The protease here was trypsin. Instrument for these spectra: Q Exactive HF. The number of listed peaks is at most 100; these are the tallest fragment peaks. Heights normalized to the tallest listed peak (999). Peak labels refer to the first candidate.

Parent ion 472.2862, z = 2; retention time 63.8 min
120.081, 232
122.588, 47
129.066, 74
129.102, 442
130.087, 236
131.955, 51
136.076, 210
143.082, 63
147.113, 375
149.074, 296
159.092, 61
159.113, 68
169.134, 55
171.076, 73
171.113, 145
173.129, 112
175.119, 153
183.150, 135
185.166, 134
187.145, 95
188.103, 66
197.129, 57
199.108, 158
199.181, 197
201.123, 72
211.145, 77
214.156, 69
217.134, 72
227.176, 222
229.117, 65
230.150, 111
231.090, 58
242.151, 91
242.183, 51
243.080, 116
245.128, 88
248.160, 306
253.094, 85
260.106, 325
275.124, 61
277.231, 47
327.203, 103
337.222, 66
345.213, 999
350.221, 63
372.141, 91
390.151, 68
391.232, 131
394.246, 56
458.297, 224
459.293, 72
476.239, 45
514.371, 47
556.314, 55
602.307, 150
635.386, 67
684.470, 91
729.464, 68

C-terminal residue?
It is lysine (K).

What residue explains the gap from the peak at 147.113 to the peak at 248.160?
Gap of 101.047 observed, consistent with residue mass 101.048 for threonine (T).

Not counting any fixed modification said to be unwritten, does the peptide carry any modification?
Negative.

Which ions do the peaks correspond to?
345.213 [y3]; 129.102 [y1-H2O]; 147.113 [y1]; 260.106 [b2]; 248.160 [y2]; 130.087 [y1-NH3]; 458.297 [y4]; 243.080 [b2-NH3]; 230.150 [y2-H2O]; 327.203 [y3-H2O]; 684.470 [y6]

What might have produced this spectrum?
1. MQIILPTK	99%

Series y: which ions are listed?
y1, y2, y3, y4 and y6.